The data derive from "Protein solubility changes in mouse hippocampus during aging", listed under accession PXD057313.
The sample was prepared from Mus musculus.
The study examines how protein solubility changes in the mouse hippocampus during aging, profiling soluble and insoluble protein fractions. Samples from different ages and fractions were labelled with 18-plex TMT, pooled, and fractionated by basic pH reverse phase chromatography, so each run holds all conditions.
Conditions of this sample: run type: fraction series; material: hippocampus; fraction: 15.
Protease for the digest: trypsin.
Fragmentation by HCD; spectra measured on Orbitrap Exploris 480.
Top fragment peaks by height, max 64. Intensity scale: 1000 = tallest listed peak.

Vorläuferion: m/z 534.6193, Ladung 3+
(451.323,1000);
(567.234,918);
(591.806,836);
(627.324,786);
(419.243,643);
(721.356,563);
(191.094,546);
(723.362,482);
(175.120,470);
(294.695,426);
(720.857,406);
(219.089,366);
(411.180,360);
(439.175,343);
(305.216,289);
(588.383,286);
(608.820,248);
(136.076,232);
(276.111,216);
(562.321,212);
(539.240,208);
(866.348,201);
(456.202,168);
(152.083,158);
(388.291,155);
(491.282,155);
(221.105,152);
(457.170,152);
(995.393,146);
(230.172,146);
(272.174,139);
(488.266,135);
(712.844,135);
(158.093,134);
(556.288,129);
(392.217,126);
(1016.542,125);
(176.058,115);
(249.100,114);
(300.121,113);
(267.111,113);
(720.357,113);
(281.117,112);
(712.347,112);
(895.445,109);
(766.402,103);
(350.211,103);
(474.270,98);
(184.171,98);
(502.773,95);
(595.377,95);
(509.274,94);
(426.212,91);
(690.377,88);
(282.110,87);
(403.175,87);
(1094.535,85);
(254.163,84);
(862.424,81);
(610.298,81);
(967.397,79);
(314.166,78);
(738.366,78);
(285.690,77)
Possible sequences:
- (+304.21)-DAAQERPSGPGGR (99%)
Mods: a TMTpro tag on the N-terminus
Molecular formula: C59[13C]7H109N21[15N]2O23
Calculated monoisotopic mass: 1600.8242 Da
Protein: MAP6 domain-containing protein 1 (Map6d1, Q14BB9)
Taxon: Mus musculus
Observed mass: 1600.836 Da
Residues whose order the peaks leave open: P7-G9, P10-G12
Fragment ions: 158.093 y(1)-NH3 | 175.120 y(1) | 305.216 tag ion | 314.166 y(7)++ | 392.217 y(8)++ | 426.212 y(5)-NH3 | 488.266 b(6)++ | 491.282 b(2) | 556.288 y(11)++ | 562.321 b(3) | 591.806 y(12)++ | 608.820 b(9)++ | 610.298 y(7)-NH3 | 627.324 y(7) | 690.377 b(4) | 766.402 y(8)-NH3 | 895.445 y(9)-NH3 | 1094.535 y(11)-NH3